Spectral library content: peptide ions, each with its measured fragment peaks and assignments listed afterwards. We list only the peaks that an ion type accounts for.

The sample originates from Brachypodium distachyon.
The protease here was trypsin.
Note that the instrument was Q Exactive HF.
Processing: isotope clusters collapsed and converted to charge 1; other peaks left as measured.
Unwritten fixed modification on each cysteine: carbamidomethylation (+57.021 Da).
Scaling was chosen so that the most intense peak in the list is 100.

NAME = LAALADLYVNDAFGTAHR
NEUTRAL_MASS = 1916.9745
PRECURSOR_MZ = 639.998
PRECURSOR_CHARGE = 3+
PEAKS
1) 120.081: 12 imm F
2) 136.076: 28 imm Y
3) 157.134: 67 a2
4) 175.119: 16 y1
5) 185.129: 100 b2
6) 201.124: 6 int(DL-CO)
7) 229.118: 5 int(DL)
8) 235.143: 9 int(YV-CO)
9) 256.166: 62 b3
10) 263.139: 5 int(YV)
11) 277.155: 5 int(LY)
12) 300.155: 34 int(LAD)
13) 301.116: 4 int(NDA)
14) 312.178: 7 y2
15) 327.204: 5 int(AALA)
16) 329.146: 4 int(VND)
17) 341.255: 7 a4
18) 369.251: 4 b4
19) 371.193: 11 y7-H2O(2+)
20) 383.216: 9 y3
21) 392.179: 8 int(DLY)
22) 463.218: 9 int(ADLY)
23) 484.268: 8 y4
24) 541.284: 40 y5
25) 555.311: 4 b6
26) 688.354: 35 y6
27) 759.391: 27 y7
28) 874.412: 18 y8
29) 971.429: 4 y9-NH3
30) 988.460: 54 y9
31) 1087.526: 43 y10
32) 1250.594: 15 y11
END
Confidence: firm